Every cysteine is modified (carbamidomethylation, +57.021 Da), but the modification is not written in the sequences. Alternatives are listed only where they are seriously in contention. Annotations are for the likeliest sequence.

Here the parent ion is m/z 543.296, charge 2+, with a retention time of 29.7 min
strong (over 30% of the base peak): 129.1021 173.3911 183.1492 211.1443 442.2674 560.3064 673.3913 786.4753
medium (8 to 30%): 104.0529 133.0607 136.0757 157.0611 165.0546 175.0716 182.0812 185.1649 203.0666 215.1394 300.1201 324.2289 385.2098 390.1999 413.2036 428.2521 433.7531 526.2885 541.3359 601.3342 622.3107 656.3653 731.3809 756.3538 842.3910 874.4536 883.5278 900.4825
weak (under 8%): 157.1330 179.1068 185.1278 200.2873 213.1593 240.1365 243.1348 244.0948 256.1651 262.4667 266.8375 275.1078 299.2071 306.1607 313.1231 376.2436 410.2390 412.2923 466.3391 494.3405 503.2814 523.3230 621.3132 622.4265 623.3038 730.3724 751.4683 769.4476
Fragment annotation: 133.0607 = y1, 175.0716 = a2, 183.1492 = int. PL-CO, 203.0666 = b2, 211.1443 = int. PL, 244.0948 = y2-H2O, 299.2071 = int. GLK, 300.1201 = b3, 324.2289 = int. PLL, 385.2098 = a4, 390.1999 = y3, 412.2923 = int. LGLK, 413.2036 = b4, 428.2521 = int. GLKE, 433.7531 = y8-NH3++, 442.2674 = y8++, 503.2814 = y4, 526.2885 = b5, 560.3064 = y5, 622.4265 = int. PLLGLK, 656.3653 = y6-NH3, 673.3913 = y6, 769.4476 = y7-NH3, 786.4753 = y7, 883.5278 = y8
Suggested sequence: SDPLLGLKEN
Match confidence: 99%
Chemical formula: C47H80N12O17
Calculated monoisotopic mass: 1084.5764 Da
Explained intensity: 64%
Backbone bonds with an ion: 7 of 9
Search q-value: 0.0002
Source protein: DNA-directed RNA polymerase subunit beta' (rpoC, A0A0D8FX28)
Protein's organism: Ferrimicrobium acidiphilum
Observed mass: 1084.577 Da

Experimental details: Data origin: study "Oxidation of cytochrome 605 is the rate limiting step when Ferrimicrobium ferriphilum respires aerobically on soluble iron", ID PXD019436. Source organism: Ferrimicrobium acidiphilum DSM 19497. The sample: run type: fraction series; strain: DSM 19497; material: cells; fraction: basic reverse phase fraction 06. For digestion, trypsin was used. Instrument: Orbitrap Fusion; fragmentation: HCD.